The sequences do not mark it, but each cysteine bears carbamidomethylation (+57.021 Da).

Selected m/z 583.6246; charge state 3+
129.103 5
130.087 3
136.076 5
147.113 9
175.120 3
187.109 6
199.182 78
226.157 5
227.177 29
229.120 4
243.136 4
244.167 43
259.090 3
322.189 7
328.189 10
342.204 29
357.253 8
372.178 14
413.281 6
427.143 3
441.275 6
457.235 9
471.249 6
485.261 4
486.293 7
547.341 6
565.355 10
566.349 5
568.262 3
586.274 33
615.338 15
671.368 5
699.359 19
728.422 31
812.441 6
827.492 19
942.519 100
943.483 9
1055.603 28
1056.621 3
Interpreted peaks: nothing assigned
Rank 1: unidentified
Neutral mass: 1747.852 Da

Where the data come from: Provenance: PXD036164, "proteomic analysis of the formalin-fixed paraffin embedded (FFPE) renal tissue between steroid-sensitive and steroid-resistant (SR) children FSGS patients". Origin (species): Homo sapiens. The sample: material: kidney biopsy, formalin-fixed paraffin-embedded; clinical group: focal segmental glomerulosclerosis (children). The peptides come from proteins digested with trypsin. Tandem mass spectra were obtained on Q Exactive HF by means of HCD fragmentation.